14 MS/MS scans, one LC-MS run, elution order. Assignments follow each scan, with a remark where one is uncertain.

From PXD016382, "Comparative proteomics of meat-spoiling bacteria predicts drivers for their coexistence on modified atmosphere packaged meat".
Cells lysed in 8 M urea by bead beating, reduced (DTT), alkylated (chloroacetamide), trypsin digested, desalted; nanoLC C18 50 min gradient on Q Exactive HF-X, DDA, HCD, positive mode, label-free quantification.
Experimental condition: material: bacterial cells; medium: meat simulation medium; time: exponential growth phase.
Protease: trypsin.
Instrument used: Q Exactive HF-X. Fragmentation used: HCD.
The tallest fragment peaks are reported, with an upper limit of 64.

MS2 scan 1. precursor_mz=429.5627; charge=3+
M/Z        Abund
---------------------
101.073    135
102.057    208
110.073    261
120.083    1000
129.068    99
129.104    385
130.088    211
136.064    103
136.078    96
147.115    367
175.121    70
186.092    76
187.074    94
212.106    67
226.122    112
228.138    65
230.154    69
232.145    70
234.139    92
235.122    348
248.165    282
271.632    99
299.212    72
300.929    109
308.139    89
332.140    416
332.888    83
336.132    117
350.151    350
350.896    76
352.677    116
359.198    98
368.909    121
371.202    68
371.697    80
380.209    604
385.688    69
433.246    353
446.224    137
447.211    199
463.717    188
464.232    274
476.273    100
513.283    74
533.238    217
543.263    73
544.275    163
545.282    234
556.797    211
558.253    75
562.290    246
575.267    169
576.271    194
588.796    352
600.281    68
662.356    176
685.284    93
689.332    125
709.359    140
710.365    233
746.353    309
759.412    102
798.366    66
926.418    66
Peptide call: ES(-18.01)HPHDIQITK
Probability: 45%
Other contenders: E(-18.01)SHPHDIQITK (confidence 35%)
Same sequence; the site is what is uncertain.
Source protein: Inosine-5'-monophosphate dehydrogenase (guaB, A0A1D2KFH5)
Location: 472-482
Fragment matches (best match): 101.073: Imm-Q, 102.057: a1+, 110.073: Imm-H, 129.104: y1-H2O+, 130.088: y1-NH3+, 147.115: y1+, 230.154: y2-H2O+, 248.165: y2+, 308.139: a3+, 336.132: b3+, 463.717: b8++, 476.273: y8++, 685.284: b6+, 798.366: b7+, 926.418: b8+

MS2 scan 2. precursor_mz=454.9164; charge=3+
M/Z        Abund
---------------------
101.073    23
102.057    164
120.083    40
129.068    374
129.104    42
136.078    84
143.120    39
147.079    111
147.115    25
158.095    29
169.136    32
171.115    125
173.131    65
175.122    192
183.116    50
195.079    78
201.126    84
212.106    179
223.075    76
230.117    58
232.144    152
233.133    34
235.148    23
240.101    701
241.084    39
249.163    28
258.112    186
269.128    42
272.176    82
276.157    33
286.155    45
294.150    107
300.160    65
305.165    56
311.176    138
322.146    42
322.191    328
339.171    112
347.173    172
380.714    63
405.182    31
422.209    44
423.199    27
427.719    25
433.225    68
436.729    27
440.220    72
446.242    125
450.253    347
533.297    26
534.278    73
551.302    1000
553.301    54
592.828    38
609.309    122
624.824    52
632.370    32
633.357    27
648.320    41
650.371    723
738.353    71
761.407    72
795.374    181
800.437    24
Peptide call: ISTLM(+15.99)GDKVEPR isolated at M+1
Probability: 50%
Fragment matches: 102.057: Imm-E, 158.095: y1-NH3+, 173.131: a2+, 175.122: y1+, 183.116: b2-H2O+, 201.126: b2+, 272.176: y2+, 592.828: y11-CH4SO++, 624.824: y11++, 800.437: y7+

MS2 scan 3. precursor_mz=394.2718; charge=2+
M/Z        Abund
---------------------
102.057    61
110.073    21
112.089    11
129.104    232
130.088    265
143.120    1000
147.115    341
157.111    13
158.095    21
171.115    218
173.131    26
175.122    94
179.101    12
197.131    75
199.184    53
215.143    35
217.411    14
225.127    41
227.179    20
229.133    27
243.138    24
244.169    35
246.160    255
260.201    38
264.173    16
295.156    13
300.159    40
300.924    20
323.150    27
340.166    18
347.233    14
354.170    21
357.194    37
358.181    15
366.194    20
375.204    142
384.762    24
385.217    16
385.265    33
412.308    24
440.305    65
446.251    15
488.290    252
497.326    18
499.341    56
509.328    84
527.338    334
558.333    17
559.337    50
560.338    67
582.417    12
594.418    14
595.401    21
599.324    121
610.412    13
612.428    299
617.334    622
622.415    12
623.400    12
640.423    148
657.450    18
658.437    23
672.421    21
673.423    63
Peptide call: RIGLSIK isolated at M+1
Probability: 55%
Other contenders: RVLASLK isolated at M+1 (confidence 25%)
Another sequence also explains some of the peaks.
Fragment matches (best match): 112.089: Imm-R-NH3, 129.104: y1-H2O+, 130.088: y1-NH3+, 147.115: y1+, 260.201: y2+, 264.173: b5++, 347.233: y3+, 384.762: precursor-H2O++, 385.265: precursor-H2O++ isotope, 412.308: a4+, 440.305: b4+, 499.341: a5+, 509.328: b5-H2O+, 527.338: b5+, 612.428: a6+, 622.415: b6-H2O+, 623.400: b6-NH3+, 640.423: b6+

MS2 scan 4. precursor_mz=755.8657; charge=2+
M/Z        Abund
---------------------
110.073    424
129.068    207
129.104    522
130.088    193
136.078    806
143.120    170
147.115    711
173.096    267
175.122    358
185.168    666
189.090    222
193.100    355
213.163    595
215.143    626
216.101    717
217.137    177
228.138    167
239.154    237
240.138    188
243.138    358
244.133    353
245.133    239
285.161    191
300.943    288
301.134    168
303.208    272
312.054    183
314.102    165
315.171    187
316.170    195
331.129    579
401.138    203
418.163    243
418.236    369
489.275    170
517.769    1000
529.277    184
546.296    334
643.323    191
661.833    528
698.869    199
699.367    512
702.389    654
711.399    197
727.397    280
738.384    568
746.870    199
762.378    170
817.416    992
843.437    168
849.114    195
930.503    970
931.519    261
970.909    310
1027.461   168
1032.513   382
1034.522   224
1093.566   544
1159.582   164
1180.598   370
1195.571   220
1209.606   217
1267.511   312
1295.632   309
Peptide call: TNDSYLDGVQN(+0.98)GVK
Probability: 99%
Monoisotopic mass: 1509.6947 Da
Source protein: Uncharacterized protein (CNY62_09890, A0A291KI06)
Location: 299-312
Fragment matches: 129.104: y1-H2O+, 130.088: y1-NH3+, 136.078: Imm-Y, 147.115: y1+, 216.101: b2+, 285.161: internal GVQ, 303.208: y3+, 314.102: b3-NH3+, 331.129: b3+, 401.138: b4-NH3+, 418.163: b4+, 418.236: y4+, 546.296: y5+, 702.389: y7+, 817.416: y8+, 930.503: y9+, 1093.566: y10+, 1180.598: y11+, 1295.632: y12+

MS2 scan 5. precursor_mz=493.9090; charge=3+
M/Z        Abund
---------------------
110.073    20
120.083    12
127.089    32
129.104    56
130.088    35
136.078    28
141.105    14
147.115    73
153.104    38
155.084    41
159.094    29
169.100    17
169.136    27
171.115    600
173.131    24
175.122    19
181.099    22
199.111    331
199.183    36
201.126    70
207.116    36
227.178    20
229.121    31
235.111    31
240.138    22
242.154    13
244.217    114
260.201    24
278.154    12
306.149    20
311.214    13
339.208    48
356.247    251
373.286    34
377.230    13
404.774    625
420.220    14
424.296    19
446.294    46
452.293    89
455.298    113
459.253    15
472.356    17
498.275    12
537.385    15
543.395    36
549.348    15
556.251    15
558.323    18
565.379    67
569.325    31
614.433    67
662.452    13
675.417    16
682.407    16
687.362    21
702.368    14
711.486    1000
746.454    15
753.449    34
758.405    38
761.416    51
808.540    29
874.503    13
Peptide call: no peptide assigned

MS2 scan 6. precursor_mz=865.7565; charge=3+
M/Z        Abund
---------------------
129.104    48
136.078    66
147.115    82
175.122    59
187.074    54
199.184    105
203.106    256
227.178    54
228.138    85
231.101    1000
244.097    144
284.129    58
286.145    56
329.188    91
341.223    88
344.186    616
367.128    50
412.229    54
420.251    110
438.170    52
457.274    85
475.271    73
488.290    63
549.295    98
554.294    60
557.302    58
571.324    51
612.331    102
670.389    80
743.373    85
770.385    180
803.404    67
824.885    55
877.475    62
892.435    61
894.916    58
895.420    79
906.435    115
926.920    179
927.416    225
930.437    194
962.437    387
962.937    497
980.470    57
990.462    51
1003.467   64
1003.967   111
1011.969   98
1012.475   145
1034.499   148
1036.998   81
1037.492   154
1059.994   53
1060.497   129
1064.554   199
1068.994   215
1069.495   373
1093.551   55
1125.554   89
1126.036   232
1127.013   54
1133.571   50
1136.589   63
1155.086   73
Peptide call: TEIINVAGM(+15.99)SC(+57.02)QHC(+57.02)VNTIESSVK isolated at M+2
Probability: 98%
Monoisotopic mass: 2592.1982 Da
Source protein: Copper chaperone (copZ, A0A1D2K511)
Location: 3-25
Fragment matches: 129.104: y1-H2O+, 147.115: y1+, 203.106: a2+, 228.138: internal VAG, 231.101: b2+, 329.188: internal NTI, 341.223: internal IIN, 344.186: b3+, 420.251: y4+, 457.274: b4+, 549.295: y5+, 554.294: b5-NH3+, 670.389: b6+, 824.885: y14++, 877.475: y8+, 894.916: y16-CH4SO++, 895.420: y16-CH4SO++ isotope, 926.920: y16++, 927.416: y16++ isotope, 930.437: y17-CH4SO++, 962.437: y17++, 962.937: y17++ isotope, 1003.467: y18-NH3++, 1003.967: y18-NH3++ isotope, 1011.969: y18++, 1012.475: y18++ isotope, 1036.998: y19-CH4SO++, 1037.492: y19-CH4SO++ isotope, 1059.994: y19-H2O++, 1060.497: y19-H2O++ isotope, 1068.994: y19++, 1069.495: y19++ isotope, 1136.589: y10+

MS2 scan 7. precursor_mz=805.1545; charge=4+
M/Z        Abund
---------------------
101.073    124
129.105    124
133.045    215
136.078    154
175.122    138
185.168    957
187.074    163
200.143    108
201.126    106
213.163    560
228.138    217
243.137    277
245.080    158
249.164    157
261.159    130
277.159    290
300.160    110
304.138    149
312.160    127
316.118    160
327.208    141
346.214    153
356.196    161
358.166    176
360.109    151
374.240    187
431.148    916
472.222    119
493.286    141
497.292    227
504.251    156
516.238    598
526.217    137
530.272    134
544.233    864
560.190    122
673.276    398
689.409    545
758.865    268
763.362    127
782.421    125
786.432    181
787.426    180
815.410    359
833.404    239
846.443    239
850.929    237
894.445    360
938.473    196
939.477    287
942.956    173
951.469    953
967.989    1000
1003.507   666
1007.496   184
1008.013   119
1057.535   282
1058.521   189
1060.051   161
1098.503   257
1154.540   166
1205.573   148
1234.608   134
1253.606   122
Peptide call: IVSHSVEDAC(+57.02)LAGGEGC(+57.02)LSVDRDVPGYVVR isolated at M+1
Probability: 90%
Monoisotopic mass: 3215.5339 Da
Source protein: Peptide deformylase (defB, A0A1D2K9P2)
Location: 94-123
Fragment matches: 133.045: Imm-C(cam), 136.078: Imm-Y, 175.122: y1+, 185.168: a2+, 213.163: b2+, 312.160: internal DVP, 316.118: internal EDA, 763.362: b15++, 846.443: y15++, 938.473: b9+, 939.477: y17++, 967.989: y18++, 1003.507: y19++, 1060.051: y20++, 1098.503: b10+

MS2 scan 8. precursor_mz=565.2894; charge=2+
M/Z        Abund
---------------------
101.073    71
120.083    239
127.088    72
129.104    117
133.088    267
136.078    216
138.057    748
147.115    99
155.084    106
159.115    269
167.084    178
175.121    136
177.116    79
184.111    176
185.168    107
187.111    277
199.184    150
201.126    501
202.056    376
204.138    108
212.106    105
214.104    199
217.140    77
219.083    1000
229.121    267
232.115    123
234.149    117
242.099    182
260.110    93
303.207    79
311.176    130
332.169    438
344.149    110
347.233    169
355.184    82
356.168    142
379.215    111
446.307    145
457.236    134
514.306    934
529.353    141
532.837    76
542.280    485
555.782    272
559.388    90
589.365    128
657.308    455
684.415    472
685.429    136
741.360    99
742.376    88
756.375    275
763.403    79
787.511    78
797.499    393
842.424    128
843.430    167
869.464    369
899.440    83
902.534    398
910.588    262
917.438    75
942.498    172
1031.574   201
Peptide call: QMLVDYGFR isolated at M+1
Probability: 99%
Monoisotopic mass: 1127.5434 Da
Source protein: UvrABC system protein B (uvrB, A0A1D2LJC5)
Location: 360-368
Fragment matches: 101.073: a1+, 120.083: Imm-F, 136.078: Imm-Y, 175.121: y1+, 232.115: a2+, 242.099: b2-H2O+, 260.110: b2+, 355.184: b3-H2O+, 356.168: b3-NH3+, 379.215: y3+, 542.280: y4+, 555.782: precursor-H2O++, 657.308: y5+, 756.375: y6+, 869.464: y7+

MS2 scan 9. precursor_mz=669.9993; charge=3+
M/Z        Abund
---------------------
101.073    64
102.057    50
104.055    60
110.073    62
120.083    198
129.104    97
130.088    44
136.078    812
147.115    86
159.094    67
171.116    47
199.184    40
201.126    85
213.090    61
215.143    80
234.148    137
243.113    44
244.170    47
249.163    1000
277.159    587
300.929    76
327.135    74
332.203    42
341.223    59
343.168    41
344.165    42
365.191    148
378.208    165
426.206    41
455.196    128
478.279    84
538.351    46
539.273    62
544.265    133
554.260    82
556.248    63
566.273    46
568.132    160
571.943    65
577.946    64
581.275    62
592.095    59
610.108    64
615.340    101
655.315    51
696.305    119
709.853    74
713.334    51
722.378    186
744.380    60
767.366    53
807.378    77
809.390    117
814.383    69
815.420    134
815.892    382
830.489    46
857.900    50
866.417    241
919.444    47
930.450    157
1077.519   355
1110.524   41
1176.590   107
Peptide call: YLTPDNQVFDAEHLMSK
Probability: 99%
Monoisotopic mass: 2006.9408 Da
Source protein: Inosine-5'-monophosphate dehydrogenase (guaB, A0A1D2KFH5)
Location: 101-117
Fragment matches: 101.073: Imm-Q, 102.057: Imm-E, 104.055: Imm-M, 110.073: Imm-H, 120.083: Imm-F, 129.104: y1-H2O+, 130.088: y1-NH3+, 136.078: Imm-Y, 147.115: y1+, 213.090: internal PD, 215.143: internal LT, 234.148: y2+, 243.113: internal NQ, 249.163: a2+, 277.159: b2+, 327.135: internal PDN, 365.191: y3+, 378.208: b3+, 455.196: internal PDNQ, 478.279: y4+, 544.265: y14+++, 577.946: y15+++, 615.340: y5+, 709.853: y12++, 744.380: y6+, 767.366: y13++, 807.378: y14-NH3++, 814.383: b7-H2O+, 815.420: y7+, 815.892: y14++, 857.900: y15-NH3++, 866.417: y15++, 930.450: y8+, 1077.519: y9+, 1176.590: y10+

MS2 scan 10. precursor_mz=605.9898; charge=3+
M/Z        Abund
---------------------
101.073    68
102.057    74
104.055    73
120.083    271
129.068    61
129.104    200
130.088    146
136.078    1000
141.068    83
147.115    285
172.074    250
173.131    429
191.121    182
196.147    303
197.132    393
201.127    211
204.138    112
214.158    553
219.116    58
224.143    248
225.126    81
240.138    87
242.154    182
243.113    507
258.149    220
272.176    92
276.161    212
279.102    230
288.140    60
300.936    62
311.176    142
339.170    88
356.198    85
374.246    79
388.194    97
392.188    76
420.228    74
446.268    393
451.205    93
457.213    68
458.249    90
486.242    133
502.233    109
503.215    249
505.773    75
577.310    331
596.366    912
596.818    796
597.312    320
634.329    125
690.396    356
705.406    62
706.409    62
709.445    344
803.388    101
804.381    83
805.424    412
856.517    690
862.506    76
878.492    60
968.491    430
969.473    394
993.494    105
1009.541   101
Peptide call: SM(+15.99)KNKQLYDLMGIEK isolated at M+2
Probability: 98%
Monoisotopic mass: 1812.9114 Da
Source protein: Magnesium transporter (BTBSAS_30075, A0A1D2K7D8)
Location: 166-180
Fragment matches: 101.073: Imm-Q, 102.057: Imm-E, 104.055: Imm-M, 129.104: y1-H2O+, 130.088: y1-NH3+, 136.078: Imm-Y, 147.115: y1+, 258.149: y2-H2O+, 276.161: y2+, 392.188: internal LYD, 446.268: y4+, 577.310: y5+, 690.396: y6+, 805.424: y7+, 968.491: y8+

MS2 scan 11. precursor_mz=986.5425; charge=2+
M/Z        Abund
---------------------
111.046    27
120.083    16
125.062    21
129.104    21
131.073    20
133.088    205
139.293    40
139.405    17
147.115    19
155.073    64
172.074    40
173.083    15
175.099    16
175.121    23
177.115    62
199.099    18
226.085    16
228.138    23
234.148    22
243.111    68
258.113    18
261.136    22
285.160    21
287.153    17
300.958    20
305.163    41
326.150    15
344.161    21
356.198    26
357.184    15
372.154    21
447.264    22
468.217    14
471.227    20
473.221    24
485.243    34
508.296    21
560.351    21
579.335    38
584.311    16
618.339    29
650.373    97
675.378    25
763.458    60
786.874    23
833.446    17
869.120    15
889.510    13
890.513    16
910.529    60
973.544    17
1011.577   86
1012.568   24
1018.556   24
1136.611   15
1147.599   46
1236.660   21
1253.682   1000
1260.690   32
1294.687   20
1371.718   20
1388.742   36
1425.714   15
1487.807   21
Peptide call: INQEVQLEETIDLNVSK
Probability: 90%
Monoisotopic mass: 1971.0161 Da
Source protein: Uncharacterized protein (CNY62_00430, A0A1D2L5Z1)
Location: 275-291
Fragment matches: 129.104: y1-H2O+, 147.115: y1+, 228.138: b2+, 234.148: y2+, 356.198: b3+, 447.264: y4+, 468.217: b4-NH3+, 485.243: b4+, 560.351: y5+, 584.311: b5+, 675.378: y6+, 889.510: y8+, 1018.556: y9+, 1147.599: y10+, 1260.690: y11+, 1371.718: y12-NH3+, 1388.742: y12+, 1487.807: y13+

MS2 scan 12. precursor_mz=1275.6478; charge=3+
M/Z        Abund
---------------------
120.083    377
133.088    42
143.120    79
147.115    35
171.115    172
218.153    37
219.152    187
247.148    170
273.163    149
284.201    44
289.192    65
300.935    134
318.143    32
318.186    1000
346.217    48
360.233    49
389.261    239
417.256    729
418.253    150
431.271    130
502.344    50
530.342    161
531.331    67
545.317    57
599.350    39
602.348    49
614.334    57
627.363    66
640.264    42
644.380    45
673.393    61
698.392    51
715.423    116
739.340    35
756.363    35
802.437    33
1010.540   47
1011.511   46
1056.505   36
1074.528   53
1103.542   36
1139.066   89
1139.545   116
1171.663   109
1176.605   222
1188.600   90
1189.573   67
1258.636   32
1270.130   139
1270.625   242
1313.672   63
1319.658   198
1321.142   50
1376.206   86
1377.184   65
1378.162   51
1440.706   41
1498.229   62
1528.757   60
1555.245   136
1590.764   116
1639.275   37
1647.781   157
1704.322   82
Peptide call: AVFVINANDEIVYVEYLDEVTNHPNYEAAIEAAK isolated at M+1
Probability: 99%
Monoisotopic mass: 3822.8629 Da
Source protein: Thiol peroxidase (tpx, A0A291KH58)
Location: 131-164
Fragment matches: 120.083: Imm-F, 143.120: a2+, 147.115: y1+, 171.115: b2+, 218.153: y2+, 219.152: internal VF-CO, 247.148: internal VF, 289.192: y3+, 318.186: b3+, 346.217: internal VFV, 360.233: internal FVI, 389.261: a4+, 417.256: b4+, 502.344: a5+, 530.342: b5+, 531.331: y5+, 602.348: y6+, 627.363: b6-NH3+, 644.380: b6+, 673.393: y7+, 698.392: b7-NH3+, 715.423: b7+, 756.363: y14-NH3++, 802.437: y8+, 1056.505: b10-NH3+, 1074.528: y19++, 1139.066: y20++, 1176.605: y11+, 1188.600: y21++, 1270.130: y22++, 1270.625: y22++ isotope, 1313.672: y12+, 1319.658: y23++, 1376.206: y24++, 1440.706: y25++, 1498.229: y26++, 1528.757: y14+, 1555.245: y27++, 1590.764: y28++, 1639.275: y29-NH3++, 1647.781: y29++, 1704.322: y30++

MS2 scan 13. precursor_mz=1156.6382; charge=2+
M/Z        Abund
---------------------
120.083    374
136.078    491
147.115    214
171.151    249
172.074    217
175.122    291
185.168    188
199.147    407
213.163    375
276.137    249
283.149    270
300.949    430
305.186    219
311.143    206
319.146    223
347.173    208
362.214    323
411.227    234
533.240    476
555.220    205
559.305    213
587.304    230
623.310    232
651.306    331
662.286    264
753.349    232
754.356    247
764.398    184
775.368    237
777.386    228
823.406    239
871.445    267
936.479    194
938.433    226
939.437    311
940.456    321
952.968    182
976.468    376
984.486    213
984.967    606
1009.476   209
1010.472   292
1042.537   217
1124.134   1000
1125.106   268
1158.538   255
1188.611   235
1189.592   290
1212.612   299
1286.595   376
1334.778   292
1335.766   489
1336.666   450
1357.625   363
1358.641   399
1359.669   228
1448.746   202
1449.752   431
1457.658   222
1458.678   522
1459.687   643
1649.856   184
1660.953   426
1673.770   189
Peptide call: no confident match

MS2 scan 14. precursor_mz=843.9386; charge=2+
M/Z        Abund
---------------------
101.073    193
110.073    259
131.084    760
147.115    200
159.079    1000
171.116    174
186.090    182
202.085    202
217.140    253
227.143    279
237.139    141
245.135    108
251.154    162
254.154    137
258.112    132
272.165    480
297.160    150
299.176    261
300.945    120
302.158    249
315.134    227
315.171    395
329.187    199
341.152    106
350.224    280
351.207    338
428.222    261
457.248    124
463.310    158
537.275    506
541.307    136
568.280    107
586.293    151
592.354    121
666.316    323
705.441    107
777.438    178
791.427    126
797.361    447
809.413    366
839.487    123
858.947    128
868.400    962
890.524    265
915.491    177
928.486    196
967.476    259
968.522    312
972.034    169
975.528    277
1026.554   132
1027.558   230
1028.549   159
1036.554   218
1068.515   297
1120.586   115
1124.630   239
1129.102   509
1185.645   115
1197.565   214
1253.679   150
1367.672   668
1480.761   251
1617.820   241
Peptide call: MLGMEGVEASFVLFR isolated at M+1
Probability: 75%
Fragment matches: 217.140: a2+, 245.135: b2+, 302.158: b3+, 839.487: y7+, 968.522: y8+, 1124.630: y10+, 1253.679: y11+, 1367.672: y12-NH3+